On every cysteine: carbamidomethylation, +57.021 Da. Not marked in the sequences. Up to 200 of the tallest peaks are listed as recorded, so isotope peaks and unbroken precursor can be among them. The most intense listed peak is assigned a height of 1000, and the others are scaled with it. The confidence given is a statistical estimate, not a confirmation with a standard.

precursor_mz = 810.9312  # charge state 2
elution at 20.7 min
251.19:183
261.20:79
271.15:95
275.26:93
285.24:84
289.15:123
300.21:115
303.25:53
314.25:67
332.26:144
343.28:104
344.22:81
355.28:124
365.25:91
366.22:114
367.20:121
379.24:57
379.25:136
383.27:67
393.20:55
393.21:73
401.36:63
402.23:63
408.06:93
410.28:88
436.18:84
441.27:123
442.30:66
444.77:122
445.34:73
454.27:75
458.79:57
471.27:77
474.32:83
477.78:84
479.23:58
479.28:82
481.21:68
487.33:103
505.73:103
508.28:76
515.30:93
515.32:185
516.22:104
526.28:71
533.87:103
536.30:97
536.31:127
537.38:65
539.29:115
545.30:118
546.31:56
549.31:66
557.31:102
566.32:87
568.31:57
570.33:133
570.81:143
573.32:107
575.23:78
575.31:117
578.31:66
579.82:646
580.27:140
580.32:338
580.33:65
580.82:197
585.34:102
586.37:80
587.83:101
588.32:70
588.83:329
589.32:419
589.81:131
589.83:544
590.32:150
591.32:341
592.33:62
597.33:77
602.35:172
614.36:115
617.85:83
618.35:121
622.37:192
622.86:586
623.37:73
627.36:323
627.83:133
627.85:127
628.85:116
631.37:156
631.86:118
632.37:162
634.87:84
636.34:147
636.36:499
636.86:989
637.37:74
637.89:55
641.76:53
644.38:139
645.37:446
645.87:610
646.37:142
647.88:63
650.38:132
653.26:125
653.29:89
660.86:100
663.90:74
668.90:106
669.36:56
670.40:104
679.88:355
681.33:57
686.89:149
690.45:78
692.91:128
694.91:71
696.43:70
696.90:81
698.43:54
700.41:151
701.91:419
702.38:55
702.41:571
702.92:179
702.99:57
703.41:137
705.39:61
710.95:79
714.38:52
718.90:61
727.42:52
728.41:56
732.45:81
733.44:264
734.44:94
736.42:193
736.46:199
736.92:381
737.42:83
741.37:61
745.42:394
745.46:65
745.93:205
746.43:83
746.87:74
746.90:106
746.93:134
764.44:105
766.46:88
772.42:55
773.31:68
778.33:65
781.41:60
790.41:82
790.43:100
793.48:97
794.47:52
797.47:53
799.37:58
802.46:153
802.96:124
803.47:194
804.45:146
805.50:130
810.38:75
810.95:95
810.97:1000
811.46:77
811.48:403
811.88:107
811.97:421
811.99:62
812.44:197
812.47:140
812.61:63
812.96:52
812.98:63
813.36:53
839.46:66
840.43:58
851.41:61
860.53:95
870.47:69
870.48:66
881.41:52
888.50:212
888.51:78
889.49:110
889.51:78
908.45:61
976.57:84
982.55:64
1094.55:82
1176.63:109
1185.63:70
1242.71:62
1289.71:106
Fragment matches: 332.26 y(3) +LSL, 445.34 y(4) +L, 733.44 y(7) +SNS, 1242.71 y(12), 251.19 b(2) +IH, 379.25 b(3) +Q, 591.32 b(5) +PD, 888.50 b(8) +PTV, 1176.63 b(11) +SNS, 588.83 b(11)(2+), 1289.71 b(12) +L, 645.37 b(12)(2+), 701.91 b(13)(2+) +L, 314.25 y(3)-H2O, 573.32 b(5)-H2O, 670.40 b(6)-H2O, 772.42 b(7)-NH3, 870.47 b(8)-H2O, 745.42 b(14)(2+) or y(14)-H2O(2+), 592.33 b(5) 13C, 734.44 y(7) 13C
Likeliest peptide: IHQPDPTVSNSLLSL
ID confidence: 0.99
Precursor mass error: -2.5 ppm | Matched intensity: 14% | Protein: Serine/threonine-protein kinase TOR1 (TOR1, P35169) | Taxon: Saccharomyces cerevisiae | Precursor neutral mass: 1619.848 Da | Cleavage: one end was not made by the enzyme | Residues the ladder does not order: I1-H2, P4-D5, P6-V8, S9-S11, S14-L15

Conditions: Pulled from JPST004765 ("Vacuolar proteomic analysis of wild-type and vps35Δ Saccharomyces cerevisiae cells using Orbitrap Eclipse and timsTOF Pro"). Sample origin: Saccharomyces cerevisiae. The sample: strain: BY4741; material: isolated vacuoles; genotype: wild type; time: stationary phase. Proteolysis was carried out with trypsin. The fragment scans are low resolution (about ±0.5 m/z).